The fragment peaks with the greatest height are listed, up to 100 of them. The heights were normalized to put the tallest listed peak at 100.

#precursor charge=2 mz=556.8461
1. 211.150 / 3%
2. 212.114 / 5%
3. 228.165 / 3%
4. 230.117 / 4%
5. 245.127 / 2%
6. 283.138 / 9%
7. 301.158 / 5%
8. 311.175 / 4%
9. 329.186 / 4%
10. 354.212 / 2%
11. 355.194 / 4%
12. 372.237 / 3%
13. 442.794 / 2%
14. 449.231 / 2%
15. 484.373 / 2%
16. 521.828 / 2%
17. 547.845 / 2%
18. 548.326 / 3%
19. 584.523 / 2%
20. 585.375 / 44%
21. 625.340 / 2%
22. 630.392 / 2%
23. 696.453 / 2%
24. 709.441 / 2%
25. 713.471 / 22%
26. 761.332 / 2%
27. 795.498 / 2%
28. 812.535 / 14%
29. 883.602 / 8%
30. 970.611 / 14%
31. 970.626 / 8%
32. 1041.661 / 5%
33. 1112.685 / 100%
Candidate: AASAVKPILSR (near certain)
Chemical formula: C49H89N15O14
Bonds covered: 6 of 10
From protein: NADH dehydrogenase [ubiquinone] 1 alpha subcomplex subunit 6 (ndufa6.S, Q5HZN3)
Position in protein: 12-22
Interpreted peaks: precursor at 1112.685 | y5 at 585.375 | y6 at 713.471 | y7 at 812.535 | y9 at 970.611 | b4-18 at 283.138 | y10 at 1041.661 | b4 at 301.158 | b3 at 230.117 | internal ASAV at 329.186 | precursor-17(2+) at 548.326 | y2-17 at 245.127 | y6-17 at 696.453 | precursor-18(2+) at 547.845 | y7-17 at 795.498

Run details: Sampled organism(s): Xenopus laevis. The study asks which chromatin-bound and nuclear proteins interact with Polo-like kinase 1 during unperturbed DNA replication in Xenopus egg extracts. Sperm nuclei replicated in extract for 15 or 60 minutes were cross-linked, their chromatin was sheared, and it was immunoprecipitated with anti-Plk1 or pre-immune control serum before shotgun proteomics. Enzyme used for proteolysis: trypsin. The experiment used TripleTOF 4600 as its mass spectrometer.